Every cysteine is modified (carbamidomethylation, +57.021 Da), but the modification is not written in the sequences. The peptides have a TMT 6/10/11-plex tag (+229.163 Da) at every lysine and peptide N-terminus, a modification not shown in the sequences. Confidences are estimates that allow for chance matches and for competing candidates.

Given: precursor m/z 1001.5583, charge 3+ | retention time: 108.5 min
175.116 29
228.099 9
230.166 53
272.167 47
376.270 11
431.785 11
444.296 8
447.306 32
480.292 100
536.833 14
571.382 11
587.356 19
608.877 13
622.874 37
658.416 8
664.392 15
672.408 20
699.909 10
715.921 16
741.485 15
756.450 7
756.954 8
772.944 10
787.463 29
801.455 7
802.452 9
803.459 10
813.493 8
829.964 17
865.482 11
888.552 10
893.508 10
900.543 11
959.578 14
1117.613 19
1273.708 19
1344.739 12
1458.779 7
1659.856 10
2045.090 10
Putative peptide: TGVKDLTAVSNNAGVDNFGLGLLLR
P(correct): 99%
Monoisotopic mass: 3001.6966 Da
Precursor error: -14.5 ppm
Cleavages seen: 14 of 24
Protein: Succinyl-CoA:3-ketoacid coenzyme A transferase 1, mitochondrial (Oxct1, Q9D0K2)
Residues: 80-104
Species: Mus musculus
Precursor neutral mass: 3001.653 Da
Stretches of unproven order: T1-D5, G14-V15, D16-N17, G19-L20, G21-L24
Fragment ions: 175.116 y1, 230.166 cleaved tag, 480.292 b5 2+, 536.833 b6 2+, 571.382 y5, 587.356 b7 2+, 622.874 b8 2+, 672.408 b9 2+, 715.921 b10 2+, 741.485 y7, 772.944 b11 2+, 829.964 b12 2+, 865.482 b13 2+, 888.552 y8, 959.578 b5, 1117.613 y10, 1273.708 y12, 1344.739 y13, 1458.779 y14, 1659.856 y16

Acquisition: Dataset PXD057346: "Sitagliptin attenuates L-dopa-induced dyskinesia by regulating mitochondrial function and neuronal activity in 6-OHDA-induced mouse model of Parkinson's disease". The biological source of the sample is Mus musculus. Conditions of this sample: run type: fraction series; material: striatum; mixed conditions: vehicle + L-dopa and sitagliptin + L-dopa; fraction: fraction 01. The digest was prepared with trypsin. Instrument: Orbitrap Exploris 240, HCD.